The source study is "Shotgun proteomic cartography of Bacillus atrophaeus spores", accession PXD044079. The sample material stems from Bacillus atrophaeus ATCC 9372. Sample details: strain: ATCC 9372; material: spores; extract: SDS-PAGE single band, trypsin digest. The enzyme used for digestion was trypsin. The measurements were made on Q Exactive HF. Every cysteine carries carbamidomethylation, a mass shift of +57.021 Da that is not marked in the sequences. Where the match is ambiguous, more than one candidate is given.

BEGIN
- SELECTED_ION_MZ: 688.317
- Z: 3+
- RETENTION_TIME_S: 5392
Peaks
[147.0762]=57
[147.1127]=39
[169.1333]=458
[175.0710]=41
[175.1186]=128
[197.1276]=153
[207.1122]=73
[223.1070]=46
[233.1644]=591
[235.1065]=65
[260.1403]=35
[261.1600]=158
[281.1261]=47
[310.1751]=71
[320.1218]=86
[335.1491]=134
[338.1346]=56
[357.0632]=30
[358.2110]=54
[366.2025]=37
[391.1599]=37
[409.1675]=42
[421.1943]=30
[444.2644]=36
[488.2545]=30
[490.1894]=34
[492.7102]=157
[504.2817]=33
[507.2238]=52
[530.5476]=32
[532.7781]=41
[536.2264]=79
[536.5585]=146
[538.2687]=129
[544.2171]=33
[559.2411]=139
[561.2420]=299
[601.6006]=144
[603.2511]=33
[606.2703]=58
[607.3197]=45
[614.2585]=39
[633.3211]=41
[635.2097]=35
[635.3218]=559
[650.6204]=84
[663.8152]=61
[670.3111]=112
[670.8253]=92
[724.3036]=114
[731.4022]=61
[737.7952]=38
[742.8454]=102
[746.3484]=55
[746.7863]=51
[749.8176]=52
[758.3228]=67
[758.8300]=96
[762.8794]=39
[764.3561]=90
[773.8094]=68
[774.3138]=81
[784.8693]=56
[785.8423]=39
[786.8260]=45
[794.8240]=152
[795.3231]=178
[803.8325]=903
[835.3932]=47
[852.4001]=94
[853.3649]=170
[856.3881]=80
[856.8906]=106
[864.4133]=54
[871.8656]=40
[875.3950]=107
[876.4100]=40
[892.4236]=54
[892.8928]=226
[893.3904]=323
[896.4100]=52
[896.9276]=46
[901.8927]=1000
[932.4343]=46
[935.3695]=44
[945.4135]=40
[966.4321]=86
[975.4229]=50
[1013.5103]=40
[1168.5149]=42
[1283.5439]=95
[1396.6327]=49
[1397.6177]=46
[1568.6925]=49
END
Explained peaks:
mz,ion
175.1186,y1 +R
335.1491,y2 +C
561.2420,y4 +PE
281.1261,y4 2+
724.3036,y5 +Y
852.4001,y6 +K
966.4321,y7 +N
803.8325,y12 2+
853.3649,y13 2+ +V
901.8927,y14 2+ +P
601.6006,y14 3+
975.4229,y15 2+ +F
650.6204,y15 3+
261.1600,b2 +LF
358.2110,b3 +P
670.3111,b11 2+
544.2171,y4-NH3
746.7863,y11-NH3 2+
794.8240,y12-H2O 2+
795.3231,y12-NH3 2+
892.8928,y14-H2O 2+
893.3904,y14-NH3 2+
742.8454,b12-H2O 2+
856.3881,b14-NH3 2+
233.1644,a2
169.1333,int. PV-CO
197.1276,int. PV
856.8906,b14-NH3 2+ isotope
Top candidate: LFPVPNYDINKYPECR with a calcium ion in place of two protons (+37.947 Da) (unlocalised) - 0.90
From protein: CotJC protein (BATR1942_10415, A0ABM5LYM1)
Protein positions: 203-218
Precursor neutral mass: 2061.929 Da